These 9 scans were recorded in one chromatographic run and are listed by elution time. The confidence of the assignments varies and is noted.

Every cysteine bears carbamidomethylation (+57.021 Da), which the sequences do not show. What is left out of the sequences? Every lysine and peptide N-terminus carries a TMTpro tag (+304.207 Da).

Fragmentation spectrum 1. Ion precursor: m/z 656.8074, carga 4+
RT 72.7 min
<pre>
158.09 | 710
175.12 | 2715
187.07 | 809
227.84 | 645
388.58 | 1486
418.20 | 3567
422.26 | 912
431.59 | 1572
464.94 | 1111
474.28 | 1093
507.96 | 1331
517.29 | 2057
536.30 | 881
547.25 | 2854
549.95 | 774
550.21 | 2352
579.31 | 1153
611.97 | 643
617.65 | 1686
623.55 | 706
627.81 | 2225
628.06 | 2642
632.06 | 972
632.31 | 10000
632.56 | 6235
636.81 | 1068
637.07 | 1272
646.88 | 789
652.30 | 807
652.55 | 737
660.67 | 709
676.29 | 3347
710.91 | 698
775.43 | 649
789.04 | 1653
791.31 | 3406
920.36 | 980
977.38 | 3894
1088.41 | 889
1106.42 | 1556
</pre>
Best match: RKGSGS[Phospho]EQEGEDEEGGER
Conf.: about even, 50%
Could also be: RKGS[Phospho]GSEQEGEDEEGGER [about even, 45%]
Fragment annotation, taking the likeliest candidate:
ion	m/z
parent-H3PO4++++	632.31
parent-H3PO4++++ iso1	632.56
y9	977.38
y4	418.20
y7	791.31
y6	676.29
y5	547.25
y1	175.12
y10	1106.42
y8	920.36
y10-H2O	1088.41
internal EG	187.07
parent-H2O++++	652.30
b7-H3PO4++	646.88
b9+++	549.95
parent-NH3++++	652.55
y1-NH3	158.09
b8-H3PO4++	710.91
b9-H3PO4++	775.43
b11+++	611.97

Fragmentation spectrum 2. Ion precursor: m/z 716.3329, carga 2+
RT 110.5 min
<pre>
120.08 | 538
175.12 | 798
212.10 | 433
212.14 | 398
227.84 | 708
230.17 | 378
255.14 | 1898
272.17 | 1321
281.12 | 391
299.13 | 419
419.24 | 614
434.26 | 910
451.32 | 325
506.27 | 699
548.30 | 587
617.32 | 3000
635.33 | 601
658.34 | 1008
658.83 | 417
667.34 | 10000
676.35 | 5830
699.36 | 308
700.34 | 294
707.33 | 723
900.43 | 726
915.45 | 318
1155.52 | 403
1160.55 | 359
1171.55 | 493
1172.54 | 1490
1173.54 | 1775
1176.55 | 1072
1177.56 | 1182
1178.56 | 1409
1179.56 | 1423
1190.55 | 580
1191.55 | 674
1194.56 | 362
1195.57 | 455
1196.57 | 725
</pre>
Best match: ENS[Phospho]PNSFPR
Conf.: highly likely, 95%
Could also be: ENSPNS[Phospho]FPR [less likely, 5%]
Fragment annotation, taking the likeliest candidate:
ion	m/z
parent-H3PO4++	667.34
b3-H3PO4	617.32
y2-NH3	255.14
y2	272.17
b1	434.26
y1	175.12
y8-H3PO4	900.43
parent-H2O++	707.33
y4	506.27
y3	419.24
b2	548.30
imm F	120.08
internal PN	212.10
internal PNS	299.13
internal PNS-H2O	281.12
b6-H3PO4	915.45
y6-H2O	699.36
y6-NH3	700.34

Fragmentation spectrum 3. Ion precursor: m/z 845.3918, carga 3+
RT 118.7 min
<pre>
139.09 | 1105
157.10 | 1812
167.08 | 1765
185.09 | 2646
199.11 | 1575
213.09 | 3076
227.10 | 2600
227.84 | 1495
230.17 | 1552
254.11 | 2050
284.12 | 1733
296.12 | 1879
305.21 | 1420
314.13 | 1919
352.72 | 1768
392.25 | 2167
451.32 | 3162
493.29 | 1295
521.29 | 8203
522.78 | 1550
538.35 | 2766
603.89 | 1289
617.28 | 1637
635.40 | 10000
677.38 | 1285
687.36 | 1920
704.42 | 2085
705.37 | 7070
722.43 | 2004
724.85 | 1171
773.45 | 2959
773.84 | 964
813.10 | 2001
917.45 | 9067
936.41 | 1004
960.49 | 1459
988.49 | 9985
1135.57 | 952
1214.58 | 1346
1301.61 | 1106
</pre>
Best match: SEPSPDAPESPSSCS[Phospho]PSK
Conf.: about even, 45%
Could also be: SEPSPDAPESPSS[Phospho]CSPSK [less likely, 30%]; SEPSPDAPESPS[Phospho]SCSPSK [less likely, 20%]
Fragment annotation, taking the likeliest candidate:
ion	m/z
y3	635.40
b7	988.49
b6	917.45
b2	521.29
b4	705.37
y1	451.32
internal PD	213.09
y2	538.35
internal PS	185.09
internal EP	227.10
b1	392.25
y4-H3PO4	704.42
b4-H2O	687.36
internal EPS	314.13
internal EPS-H2O	296.12
internal PS-CO	157.10
y4-H3PO4++	352.72
internal PS-H2O	167.08
internal PDA	284.12
y8++	617.28
internal EP-CO	199.11
a7	960.49
intact tag	305.21
b9	1214.58
a2	493.29
a4	677.38
y11-H3PO4++	724.85
b10	1301.61
y11++	773.84
y8-H3PO4	1135.57

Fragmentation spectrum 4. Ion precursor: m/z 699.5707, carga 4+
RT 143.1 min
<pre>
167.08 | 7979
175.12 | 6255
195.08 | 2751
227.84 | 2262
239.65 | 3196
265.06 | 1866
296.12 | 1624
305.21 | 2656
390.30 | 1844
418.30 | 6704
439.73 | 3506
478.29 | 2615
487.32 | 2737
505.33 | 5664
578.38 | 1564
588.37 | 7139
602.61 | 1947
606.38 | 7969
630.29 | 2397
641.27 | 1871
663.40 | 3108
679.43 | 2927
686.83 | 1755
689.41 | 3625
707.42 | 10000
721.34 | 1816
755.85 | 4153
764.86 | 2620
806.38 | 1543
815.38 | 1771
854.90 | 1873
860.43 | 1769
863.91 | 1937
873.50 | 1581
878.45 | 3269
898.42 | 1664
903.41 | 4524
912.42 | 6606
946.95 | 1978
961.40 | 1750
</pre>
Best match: LSTTPS[Phospho]PTSS[Phospho]LHEDGVEDFRR
Conf.: more likely than not, 80%
Could also be: LSTTPS[Phospho]PTS[Phospho]SLHEDGVEDFRR [less likely, 15%]
Fragment annotation, taking the likeliest candidate:
ion	m/z
b4	707.42
b3	606.38
b3-H2O	588.37
b1	418.30
y1	175.12
b2	505.33
b4-H2O	689.41
y7++	439.73
y7	878.45
y3++	239.65
a4	679.43
b2-H2O	487.32
intact tag	305.21
y13-H3PO4++	764.86
y3	478.29
y10++	630.29
y15-H3PO4++	863.91
internal PS[Phospho]	265.06
a1	390.30
y12-H3PO4++	721.34
y14-H3PO4++	815.38
y7-H2O	860.43
y11++	686.83
b6-H3PO4	873.50
a3	578.38

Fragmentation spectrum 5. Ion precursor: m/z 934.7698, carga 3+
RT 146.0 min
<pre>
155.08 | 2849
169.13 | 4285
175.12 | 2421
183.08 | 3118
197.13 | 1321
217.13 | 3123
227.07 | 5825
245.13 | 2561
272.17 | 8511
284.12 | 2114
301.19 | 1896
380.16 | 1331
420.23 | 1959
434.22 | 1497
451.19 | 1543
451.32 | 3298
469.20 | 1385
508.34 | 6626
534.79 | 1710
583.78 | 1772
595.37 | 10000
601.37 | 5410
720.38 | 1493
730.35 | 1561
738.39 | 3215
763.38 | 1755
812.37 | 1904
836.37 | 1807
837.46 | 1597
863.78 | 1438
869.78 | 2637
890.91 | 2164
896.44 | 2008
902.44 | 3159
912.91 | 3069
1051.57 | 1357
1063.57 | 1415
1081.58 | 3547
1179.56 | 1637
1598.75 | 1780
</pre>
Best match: RAS[Phospho]PAPSDSSPGEPFVGGPVSS[Phospho]PR
Conf.: more likely than not, 80%
Could also be: RAS[Phospho]PAPSDSSPGEPFVGGPVS[Phospho]SPR [less likely, 10%]
Fragment annotation, taking the likeliest candidate:
ion	m/z
y2	272.17
b3-H3PO4	601.37
y11-H3PO4	1081.58
y8-H3PO4	738.39
y1	175.12
internal PGE	284.12
b13++	812.37
b3-H3PO4++	301.19
y8	836.37
b8++	583.78
b13-H3PO4++	763.38
b8-H3PO4++	534.79
y11	1179.56
y9-H3PO4	837.46
b5++	434.22

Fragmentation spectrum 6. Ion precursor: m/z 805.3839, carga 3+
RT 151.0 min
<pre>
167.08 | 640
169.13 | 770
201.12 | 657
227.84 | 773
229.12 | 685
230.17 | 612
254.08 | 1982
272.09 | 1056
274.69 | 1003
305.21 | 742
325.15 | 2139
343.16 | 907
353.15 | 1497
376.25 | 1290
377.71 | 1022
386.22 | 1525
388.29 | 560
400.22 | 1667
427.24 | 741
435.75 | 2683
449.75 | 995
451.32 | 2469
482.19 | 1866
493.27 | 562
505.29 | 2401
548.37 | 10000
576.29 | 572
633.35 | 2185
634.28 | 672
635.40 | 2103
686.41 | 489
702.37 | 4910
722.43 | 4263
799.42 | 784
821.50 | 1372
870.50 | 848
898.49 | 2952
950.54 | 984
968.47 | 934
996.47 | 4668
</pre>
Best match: AEQS[Phospho]PVSS[Phospho]DVEVSSPK
Conf.: highly likely, 95%
Fragment annotation:
ion	m/z
y2	548.37
b4-H3PO4	702.37
b6	996.47
y4	722.43
b6-H3PO4	898.49
y1	451.32
b2	505.29
b3	633.35
y3	635.40
y5	821.50
b1	376.25
y2++	274.69
y6	950.54
a6	968.47
b5-H3PO4	799.42
intact tag	305.21
internal VE	229.12
internal VE-CO	201.12

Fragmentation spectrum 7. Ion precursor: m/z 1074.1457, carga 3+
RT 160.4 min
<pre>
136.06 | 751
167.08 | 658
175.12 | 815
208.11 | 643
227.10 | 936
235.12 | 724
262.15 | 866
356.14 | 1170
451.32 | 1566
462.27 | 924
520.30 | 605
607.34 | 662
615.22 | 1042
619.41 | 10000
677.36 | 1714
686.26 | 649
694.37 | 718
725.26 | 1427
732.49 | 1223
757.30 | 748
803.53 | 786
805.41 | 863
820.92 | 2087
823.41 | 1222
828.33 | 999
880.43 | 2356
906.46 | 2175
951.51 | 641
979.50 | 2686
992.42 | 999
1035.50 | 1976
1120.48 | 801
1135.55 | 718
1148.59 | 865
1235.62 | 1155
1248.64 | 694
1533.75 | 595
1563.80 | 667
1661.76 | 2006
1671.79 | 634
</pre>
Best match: SQSSEGVSS[Phospho]LSSS[Phospho]PSNSLETQSQSLSR
Conf.: less likely, 30%
Could also be: SQSSEGVS[Phospho]SLSSS[Phospho]PSNSLETQSQSLSR [less likely, 25%]; SQSSEGVSSLSS[Phospho]S[Phospho]PSNSLETQSQSLSR [less likely, 10%]; SQSSEGVSS[Phospho]LS[Phospho]SSPSNSLETQSQSLSR [less likely, 10%]
Fragment annotation, taking the likeliest candidate:
ion	m/z
b7	979.50
b6	880.43
y8	906.46
y9	1035.50
y6	677.36
b5	823.41
y11	1235.62
y4	462.27
y2	262.15
y10	1148.59
y7	805.41
y1	175.12
b4	694.37
b9-H3PO4	1135.55
b10-H3PO4	1248.64
b3	607.34
a7	951.51
b2	520.30
y14	1533.75

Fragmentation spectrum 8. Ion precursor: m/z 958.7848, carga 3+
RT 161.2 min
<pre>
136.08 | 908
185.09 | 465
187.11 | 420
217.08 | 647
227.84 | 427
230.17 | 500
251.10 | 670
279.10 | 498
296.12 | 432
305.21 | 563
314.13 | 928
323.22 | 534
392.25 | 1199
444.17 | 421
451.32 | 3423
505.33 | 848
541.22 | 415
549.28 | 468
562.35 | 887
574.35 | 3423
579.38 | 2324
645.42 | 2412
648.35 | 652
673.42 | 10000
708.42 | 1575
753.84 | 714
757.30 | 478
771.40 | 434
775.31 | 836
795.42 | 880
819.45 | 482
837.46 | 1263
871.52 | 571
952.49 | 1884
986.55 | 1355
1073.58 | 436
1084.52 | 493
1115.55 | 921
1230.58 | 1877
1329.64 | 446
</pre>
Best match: SLS[Phospho]VPTDSGTTDVDYDEEQK
Conf.: almost certain, 99%
Fragment annotation:
ion	m/z
b4-H3PO4	673.42
y1	451.32
b3-H3PO4	574.35
y2	579.38
y5	952.49
y7	1230.58
y3	708.42
b7-H3PO4	986.55
y4	837.46
b1	392.25
internal PTD	314.13
y6	1115.55
imm Y	136.08
y2-NH3	562.35
b2	505.33
internal DY-CO	251.10
internal TD	217.08
b6-H3PO4	871.52
intact tag	305.21
internal DY	279.10
b7	1084.52
y4-H2O	819.45
b8-H3PO4	1073.58
b4	771.40
internal PTD-H2O	296.12

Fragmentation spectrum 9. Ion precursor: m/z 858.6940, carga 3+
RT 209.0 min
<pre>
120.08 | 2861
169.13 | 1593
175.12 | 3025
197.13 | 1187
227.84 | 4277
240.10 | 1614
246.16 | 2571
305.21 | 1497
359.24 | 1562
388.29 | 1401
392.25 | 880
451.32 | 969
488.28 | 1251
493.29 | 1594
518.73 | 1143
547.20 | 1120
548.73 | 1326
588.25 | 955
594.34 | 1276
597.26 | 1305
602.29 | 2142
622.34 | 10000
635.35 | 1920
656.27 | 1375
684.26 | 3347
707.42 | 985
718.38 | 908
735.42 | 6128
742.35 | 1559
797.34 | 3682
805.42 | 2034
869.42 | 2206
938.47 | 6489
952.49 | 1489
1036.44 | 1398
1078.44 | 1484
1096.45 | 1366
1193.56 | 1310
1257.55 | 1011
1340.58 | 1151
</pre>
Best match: STEIS[Phospho]SETGSDFS[Phospho]M[Oxidation]FEALR
Conf.: less likely, 20%
Could also be: STEISS[Phospho]ETGSDFS[Phospho]M[Oxidation]FEALR [less likely, 20%]; STEIS[Phospho]SETGS[Phospho]DFSM[Oxidation]FEALR [less likely, 20%]; STEISS[Phospho]ETGS[Phospho]DFSM[Oxidation]FEALR [less likely, 20%]
Fragment annotation, taking the likeliest candidate:
ion	m/z
b3	622.34
b4	735.42
y1	175.12
imm F	120.08
y5	635.35
b2	493.29
y3	359.24
intact tag	305.21
y8-H2O	1078.44
y8	1096.45
y8++	548.73
a3	594.34
y4	488.28
y11-H3PO4	1257.55
a4	707.42
y6-CH4SO	718.38
b1	392.25

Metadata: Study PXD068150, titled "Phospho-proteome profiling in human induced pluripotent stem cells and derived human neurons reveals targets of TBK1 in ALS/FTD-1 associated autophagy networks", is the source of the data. The material is from Homo sapiens. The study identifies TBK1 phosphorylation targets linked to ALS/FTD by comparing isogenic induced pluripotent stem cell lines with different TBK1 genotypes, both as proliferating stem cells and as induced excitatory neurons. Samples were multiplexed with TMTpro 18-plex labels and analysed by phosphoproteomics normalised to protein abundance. Experimental condition: method: TMTpro 18-plex, Orbitrap HCD MS2. Cleaved with trypsin. Which fragmentation method? HCD.